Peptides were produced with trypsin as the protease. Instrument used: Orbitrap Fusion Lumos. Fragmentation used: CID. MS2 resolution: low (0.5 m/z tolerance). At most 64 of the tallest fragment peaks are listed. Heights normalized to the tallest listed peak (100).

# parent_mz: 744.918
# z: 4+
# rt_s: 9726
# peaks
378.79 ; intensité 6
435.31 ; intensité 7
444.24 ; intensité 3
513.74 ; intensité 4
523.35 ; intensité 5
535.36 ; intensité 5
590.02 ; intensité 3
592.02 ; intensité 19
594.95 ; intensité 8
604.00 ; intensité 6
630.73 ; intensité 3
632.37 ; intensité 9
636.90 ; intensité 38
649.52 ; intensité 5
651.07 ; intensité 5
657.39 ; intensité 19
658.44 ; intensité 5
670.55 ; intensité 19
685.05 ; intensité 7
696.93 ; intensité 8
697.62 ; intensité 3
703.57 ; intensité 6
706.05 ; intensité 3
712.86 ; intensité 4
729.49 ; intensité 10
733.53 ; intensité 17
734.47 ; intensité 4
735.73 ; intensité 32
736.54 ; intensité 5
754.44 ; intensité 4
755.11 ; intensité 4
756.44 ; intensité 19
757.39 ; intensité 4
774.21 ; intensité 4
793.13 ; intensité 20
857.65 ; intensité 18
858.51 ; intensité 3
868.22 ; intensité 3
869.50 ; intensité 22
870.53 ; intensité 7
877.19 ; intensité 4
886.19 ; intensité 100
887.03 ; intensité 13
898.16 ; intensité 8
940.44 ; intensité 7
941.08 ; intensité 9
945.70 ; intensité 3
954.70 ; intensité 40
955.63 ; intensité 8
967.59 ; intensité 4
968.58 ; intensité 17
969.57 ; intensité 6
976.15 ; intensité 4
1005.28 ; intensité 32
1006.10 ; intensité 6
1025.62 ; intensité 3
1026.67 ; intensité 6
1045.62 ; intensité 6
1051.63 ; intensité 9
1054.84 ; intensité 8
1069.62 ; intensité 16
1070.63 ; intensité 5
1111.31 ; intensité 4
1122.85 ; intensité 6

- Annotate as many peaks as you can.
  523.35 → y2
592.02 → y8^2
632.37 → b10^2
636.90 → y15^3
657.39 → b4
658.44 → b4 isotope
670.55 → y16^3
696.93 → b11^2
733.53 → y4
734.47 → y4 isotope
735.73 → y11^2
754.44 → b12^2
756.44 → b5
757.39 → b5 isotope
793.13 → y12^2
857.65 → y13^2
869.50 → b6
870.53 → b6 isotope
886.19 → y14^2
954.70 → y15^2
968.58 → b7
969.57 → b7 isotope
976.15 → b16^2
1005.28 → y16^2
1026.67 → y7
1051.63 → b8-H2O
1069.62 → b8
1070.63 → b8 isotope

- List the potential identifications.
  (tmt)-AVQEVLVTHGEDTADRPPVPIFK(tmt) 0.99

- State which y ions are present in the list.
  y2, y4, y7, y8, y11, y12, y13, y14, y15 and y16.

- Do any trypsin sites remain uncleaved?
  No, none.

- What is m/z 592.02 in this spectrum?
  Ion: y8^2. m/z: 592.02. Corresponds to the last 8 residues (RPPVPIFK), charge 2+.

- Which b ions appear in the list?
  b4, b5, b6, b7, b8, b10, b11, b12 and b16.